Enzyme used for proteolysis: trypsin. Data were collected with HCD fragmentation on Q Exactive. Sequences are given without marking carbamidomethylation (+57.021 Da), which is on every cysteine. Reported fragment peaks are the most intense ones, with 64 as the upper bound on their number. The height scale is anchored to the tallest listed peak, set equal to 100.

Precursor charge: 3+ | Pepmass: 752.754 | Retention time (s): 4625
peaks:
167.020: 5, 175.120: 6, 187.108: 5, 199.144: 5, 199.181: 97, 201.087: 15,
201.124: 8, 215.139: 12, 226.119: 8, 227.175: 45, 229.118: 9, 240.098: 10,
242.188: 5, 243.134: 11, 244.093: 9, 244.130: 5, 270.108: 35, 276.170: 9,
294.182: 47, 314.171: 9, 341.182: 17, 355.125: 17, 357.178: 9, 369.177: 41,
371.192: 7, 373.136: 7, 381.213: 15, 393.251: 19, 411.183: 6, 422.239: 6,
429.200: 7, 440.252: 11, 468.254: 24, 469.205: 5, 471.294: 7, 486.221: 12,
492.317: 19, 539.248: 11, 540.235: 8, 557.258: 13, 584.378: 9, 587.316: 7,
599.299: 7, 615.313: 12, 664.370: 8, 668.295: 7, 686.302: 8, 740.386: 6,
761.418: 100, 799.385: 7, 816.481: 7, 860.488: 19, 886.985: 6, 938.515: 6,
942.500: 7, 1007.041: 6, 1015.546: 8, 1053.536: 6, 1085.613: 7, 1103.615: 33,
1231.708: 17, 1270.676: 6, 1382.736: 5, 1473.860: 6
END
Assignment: ILEQDLAELKGSVVPGDVVFK (confidence 99%)
Modified residues: none | Chemical formula: C103H170N24O32 | Theoretical neutral mass: 2255.2413 Da | Share of listed intensity explained: 78% | Backbone bonds with an ion: 11 of 20 | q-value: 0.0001 | Order not fixed by the main ion series: E3-Q4, L6-L9, G11-V13, G16-D17, F20-K21
Explained peaks: 187.11 [int SV] | 199.14 [int VV] | 199.18 [a2] | 201.09 [int AE] | 201.12 [int DL-CO] | 215.14 [int LE-CO] | 226.12 [int GSV-H2O] | 227.18 [b2] | 229.12 [int DL] | 242.19 [int LK] | 243.13 [int LE] | 244.09 [int QD] | 244.13 [int GSV] | 270.11 [int PGD] | 276.17 [y2-H2O] | 294.18 [y2] | 314.17 [int LAE] | 355.13 [int EQD-H2O] | 357.18 [int QDL] | 369.18 [int VPGD] | 371.19 [int LEQ] | 373.14 [int EQD] | 381.21 [y7^2+] | 393.25 [y3] | 422.24 [y8-NH3^2+] | 429.20 [int DLAE] | 486.22 [int LEQD] | 492.32 [y4] | 599.30 [b5] | 615.31 [int PGDVVF] | 664.37 [y6] | 761.42 [y7] | 860.49 [y8] | 886.99 [y17^2+] | 942.50 [y18-NH3^2+] | 1007.04 [y19-NH3^2+] | 1015.55 [y19^2+] | 1085.61 [y11-H2O] | 1103.62 [y11] | 1231.71 [y12]